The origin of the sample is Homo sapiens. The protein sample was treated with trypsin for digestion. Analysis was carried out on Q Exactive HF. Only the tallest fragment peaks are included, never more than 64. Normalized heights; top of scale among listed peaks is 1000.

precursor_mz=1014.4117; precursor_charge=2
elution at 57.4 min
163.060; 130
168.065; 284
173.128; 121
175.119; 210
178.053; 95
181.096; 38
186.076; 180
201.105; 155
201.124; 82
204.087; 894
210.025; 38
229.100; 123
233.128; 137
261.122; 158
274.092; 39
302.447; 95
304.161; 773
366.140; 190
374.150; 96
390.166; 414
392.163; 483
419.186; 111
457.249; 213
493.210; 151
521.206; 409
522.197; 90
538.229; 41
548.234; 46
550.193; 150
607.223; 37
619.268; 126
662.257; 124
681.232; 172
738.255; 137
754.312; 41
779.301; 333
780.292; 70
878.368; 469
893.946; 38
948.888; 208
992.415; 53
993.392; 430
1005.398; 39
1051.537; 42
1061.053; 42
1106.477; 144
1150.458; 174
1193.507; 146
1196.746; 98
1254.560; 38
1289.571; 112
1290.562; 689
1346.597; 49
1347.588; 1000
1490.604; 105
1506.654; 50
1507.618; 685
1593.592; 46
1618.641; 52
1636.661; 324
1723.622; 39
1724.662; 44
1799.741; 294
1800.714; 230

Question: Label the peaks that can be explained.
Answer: 1347.588 (y12), 304.161 (y2), 1290.562 (y11), 1507.618 (y13), 392.163 (b3), 878.368 (y7), 993.392 (y8), 390.166 (int PYE), 521.206 (b4), 779.301 (y6), 1636.661 (y14), 1799.741 (y15), 175.119 (y1), 948.888 (y16²⁺), 1150.458 (b10), 681.232 (b5), 261.122 (int PY), 201.105 (a2), 493.210 (a4), 550.193 (int PYEC(cam)), 1193.507 (y10), 1106.477 (y9), 233.128 (int PY-CO), 738.255 (b6), 619.268 (y5), 229.100 (b2), 173.128 (int SL-CO), 419.186 (y3), 1490.604 (y13-NH3), 374.150 (b3-H2O), 201.124 (int SL), 1618.641 (y14-H2O), 548.234 (y4), 1724.662 (b15), 754.312 (y13²⁺), 1005.398 (precursor-H2O²⁺)

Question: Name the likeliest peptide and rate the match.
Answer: MPYEC(cam)GPSLDVC(cam)AQ(deam)DER
Probability correct: 99%